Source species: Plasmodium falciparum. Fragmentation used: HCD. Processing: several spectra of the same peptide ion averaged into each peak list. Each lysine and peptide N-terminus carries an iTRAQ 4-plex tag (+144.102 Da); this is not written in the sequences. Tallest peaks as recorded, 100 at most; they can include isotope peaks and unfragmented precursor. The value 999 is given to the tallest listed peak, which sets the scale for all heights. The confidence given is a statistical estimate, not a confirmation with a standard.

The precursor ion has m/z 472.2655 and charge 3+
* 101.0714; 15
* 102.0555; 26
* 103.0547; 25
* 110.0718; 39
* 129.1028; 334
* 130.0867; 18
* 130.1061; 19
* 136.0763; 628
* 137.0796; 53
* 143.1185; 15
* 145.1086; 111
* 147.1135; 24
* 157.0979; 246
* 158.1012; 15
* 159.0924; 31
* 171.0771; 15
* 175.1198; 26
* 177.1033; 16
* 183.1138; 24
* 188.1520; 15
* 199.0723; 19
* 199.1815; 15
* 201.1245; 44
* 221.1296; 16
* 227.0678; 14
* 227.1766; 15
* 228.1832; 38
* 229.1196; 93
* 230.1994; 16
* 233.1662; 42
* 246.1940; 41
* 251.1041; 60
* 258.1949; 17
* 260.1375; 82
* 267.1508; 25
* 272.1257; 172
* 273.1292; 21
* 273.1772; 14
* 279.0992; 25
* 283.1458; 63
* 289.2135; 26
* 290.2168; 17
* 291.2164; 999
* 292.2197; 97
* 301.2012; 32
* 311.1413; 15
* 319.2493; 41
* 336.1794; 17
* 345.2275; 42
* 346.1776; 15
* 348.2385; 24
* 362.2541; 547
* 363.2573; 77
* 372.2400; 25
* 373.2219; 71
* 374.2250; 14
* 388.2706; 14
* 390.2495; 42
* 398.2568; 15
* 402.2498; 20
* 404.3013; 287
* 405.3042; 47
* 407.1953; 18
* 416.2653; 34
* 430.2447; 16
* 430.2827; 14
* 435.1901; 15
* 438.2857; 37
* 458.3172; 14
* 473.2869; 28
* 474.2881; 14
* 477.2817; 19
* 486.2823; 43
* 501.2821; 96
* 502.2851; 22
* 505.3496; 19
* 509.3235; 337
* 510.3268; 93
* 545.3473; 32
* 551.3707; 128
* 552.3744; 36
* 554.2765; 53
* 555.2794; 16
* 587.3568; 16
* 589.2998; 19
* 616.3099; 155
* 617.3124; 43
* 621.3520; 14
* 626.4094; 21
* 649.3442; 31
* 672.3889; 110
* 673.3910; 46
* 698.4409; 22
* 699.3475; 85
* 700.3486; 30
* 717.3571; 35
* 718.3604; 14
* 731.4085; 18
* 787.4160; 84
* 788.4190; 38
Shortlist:
1. DLQDTFFIK [almost certain, 99%]
Mods: only the fixed ones
Calculated mass: 1413.7748 Da
Matched intensity: 35%
Cleavages seen: 8 of 8
Labelled peaks: immonium Q at 101.0714, cleaved tag at 145.1086, b1 at 260.1375, y1 at 291.2164, y1 isotope at 292.2197, a2 at 345.2275, b2 at 373.2219, b2 isotope at 374.2250, y2 at 404.3013, y2 isotope at 405.3042, b3 at 501.2821, b3 isotope at 502.2851, y3 at 551.3707, y3 isotope at 552.3744, b4 at 616.3099, b4 isotope at 617.3124, y4 at 698.4409, b5-H2O at 699.3475, b5-H2O isotope at 700.3486, b5 at 717.3571, b5 isotope at 718.3604